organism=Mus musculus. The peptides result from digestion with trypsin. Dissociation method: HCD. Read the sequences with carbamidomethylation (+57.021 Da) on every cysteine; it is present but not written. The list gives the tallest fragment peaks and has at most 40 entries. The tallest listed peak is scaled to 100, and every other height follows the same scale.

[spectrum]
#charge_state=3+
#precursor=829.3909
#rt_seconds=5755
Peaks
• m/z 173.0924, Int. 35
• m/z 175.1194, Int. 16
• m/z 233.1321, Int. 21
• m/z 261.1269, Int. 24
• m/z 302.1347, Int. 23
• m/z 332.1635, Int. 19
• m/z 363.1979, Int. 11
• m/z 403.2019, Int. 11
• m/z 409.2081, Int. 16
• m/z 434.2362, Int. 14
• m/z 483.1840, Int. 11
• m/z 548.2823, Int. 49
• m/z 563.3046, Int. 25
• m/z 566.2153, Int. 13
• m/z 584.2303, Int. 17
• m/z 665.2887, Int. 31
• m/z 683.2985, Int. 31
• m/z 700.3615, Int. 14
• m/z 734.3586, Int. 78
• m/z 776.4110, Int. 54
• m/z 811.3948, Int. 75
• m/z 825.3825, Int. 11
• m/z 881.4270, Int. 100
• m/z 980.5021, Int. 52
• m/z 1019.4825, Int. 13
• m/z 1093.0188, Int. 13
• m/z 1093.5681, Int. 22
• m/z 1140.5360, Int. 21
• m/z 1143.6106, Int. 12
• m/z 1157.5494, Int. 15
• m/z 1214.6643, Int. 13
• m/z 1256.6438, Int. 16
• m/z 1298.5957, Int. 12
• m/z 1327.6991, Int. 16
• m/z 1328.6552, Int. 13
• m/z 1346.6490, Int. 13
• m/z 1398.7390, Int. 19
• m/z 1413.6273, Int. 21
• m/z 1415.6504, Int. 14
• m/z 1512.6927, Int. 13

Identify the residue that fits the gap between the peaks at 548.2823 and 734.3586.
Observed difference: 186.0763. Matching residue: tryptophan (W). Residue mass: 186.0793.

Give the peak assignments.
173.0924	b2
175.1194	y1
302.1347	b3
363.1979	y3
434.2362	y4
548.2823	y5
734.3586	y6
825.3825	y14²⁺
881.4270	y7
980.5021	y8
1019.4825	y17²⁺
1093.0188	y18²⁺
1140.5360	y9
1157.5494	y19²⁺
1298.5957	y11
1346.6490	b12
1413.6273	y12
1512.6927	y13

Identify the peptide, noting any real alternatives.
1. TAEFFLQHVDSACVFWNASTR | 0.99

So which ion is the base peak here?
m/z 881.4270 is assigned as y7, that is, the last 7 residues (FWNASTR), charge 1+.

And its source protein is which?
Delta-1-pyrroline-5-carboxylate synthase (Aldh18a1, Q9Z110), residues 706 to 726.

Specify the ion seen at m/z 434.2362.
m/z 434.2362 is y4: the last 4 residues (ASTR), charge 1+.

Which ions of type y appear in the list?
y1, y3, y4, y5, y6, y7, y8, y9, y11, y12, y13, y14, y17, y18 and y19.